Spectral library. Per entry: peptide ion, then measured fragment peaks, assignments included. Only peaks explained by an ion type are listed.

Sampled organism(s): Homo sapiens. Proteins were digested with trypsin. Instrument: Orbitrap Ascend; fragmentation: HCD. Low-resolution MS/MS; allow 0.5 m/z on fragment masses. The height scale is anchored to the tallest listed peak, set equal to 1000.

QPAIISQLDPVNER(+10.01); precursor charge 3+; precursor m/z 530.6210
185.09 | 84 <y1>
312.72 | 217 <y5++>
392.18 | 87 <b4-H2O>
393.15 | 150 <b4-NH3>
410.24 | 91 <b4>
428.20 | 165 <y3>
505.37 | 94 <b5-H2O>
523.32 | 93 <b5>
527.30 | 126 <y4>
592.37 | 69 <b6-H2O>
606.41 | 63 <y5-H2O>
610.38 | 58 <b6>
624.39 | 1000 <y5>
625.33 | 74 <y5 13C>
720.44 | 146 <b7-H2O>
738.46 | 89 <b7>
739.42 | 192 <y6>
852.48 | 73 <y7>
Probability: 99%

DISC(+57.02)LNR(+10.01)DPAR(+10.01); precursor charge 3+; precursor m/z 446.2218
185.13 | 282 <y1>
201.13 | 1000 <a2>
335.17 | 111 <y3-H2O>
352.22 | 73 <b6++>
353.24 | 925 <y3>
354.24 | 58 <y3 13C>
374.65 | 54 <y6++>
431.19 | 130 <y7++>
511.25 | 103 <y8++>
554.80 | 975 <y9++>
730.41 | 88 <y6-H2O>
843.54 | 102 <y7-H2O>
Probability: 99%